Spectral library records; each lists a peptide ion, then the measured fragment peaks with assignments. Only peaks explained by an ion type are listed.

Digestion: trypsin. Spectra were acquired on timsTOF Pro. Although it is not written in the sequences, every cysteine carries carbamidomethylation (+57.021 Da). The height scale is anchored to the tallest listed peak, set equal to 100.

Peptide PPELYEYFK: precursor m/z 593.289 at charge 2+
544.765 74 y8++
586.289 30 y4+
600.302 100 b5+
632.284 91 internal PELYE
729.335 96 b6+
731.344 24 y5-H2O+
862.422 68 y6+
892.418 24 b7+
991.465 72 y7+
1088.523 74 y8+
Conf.: high

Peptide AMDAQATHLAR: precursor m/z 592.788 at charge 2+
251.148 5 internal HL
318.107 30 b3+
342.209 8 y3-NH3+
359.239 24 y3+
390.209 6 y7-NH3++
434.245 8 y8++
479.268 6 y4-NH3+
496.296 32 y4+
517.199 6 b5+
580.311 7 y5-NH3+
597.337 39 y5+
650.361 8 y6-H2O+
651.352 10 y6-NH3+
668.373 100 y6+
779.407 19 y7-NH3+
796.435 77 y7+
850.447 12 y8-NH3+
867.466 27 y8+
964.471 7 y9-H2O+
965.478 15 y9-NH3+
982.500 100 y9+
992.470 5 b10-H2O+
Conf.: high